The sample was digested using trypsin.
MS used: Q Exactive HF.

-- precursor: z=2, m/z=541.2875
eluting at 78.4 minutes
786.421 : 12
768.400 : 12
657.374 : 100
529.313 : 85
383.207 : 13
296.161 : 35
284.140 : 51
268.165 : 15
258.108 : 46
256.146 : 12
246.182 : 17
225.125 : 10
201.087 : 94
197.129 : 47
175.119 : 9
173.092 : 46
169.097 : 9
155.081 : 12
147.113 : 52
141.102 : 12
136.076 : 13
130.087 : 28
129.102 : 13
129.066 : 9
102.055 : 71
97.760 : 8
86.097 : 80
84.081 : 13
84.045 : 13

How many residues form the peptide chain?
Number of residues: 10.

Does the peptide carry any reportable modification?
Yes. The peptide carries the following: cyclisation to pyroglutamate on the N-terminus.

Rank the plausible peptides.
(pyro)-QIAEGAPWVK (confidence 99%)

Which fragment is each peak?
84.045 = a1; 84.081 = immonium K-NH3; 86.097 = immonium L/I; 102.055 = immonium E; 129.066 = internal GA; 129.102 = y1-H2O; 130.087 = y1-NH3; 141.102 = internal AP-CO; 147.113 = y1; 169.097 = internal AP; 173.092 = internal AE-CO; 197.129 = a2; 201.087 = internal AE; 225.125 = b2; 246.182 = y2; 256.146 = internal PW-CO; 258.108 = internal AEG; 268.165 = a3; 284.140 = internal PW; 296.161 = b3; 383.207 = internal PWV; 529.313 = y4; 657.374 = y6; 768.400 = y7-H2O; 786.421 = y7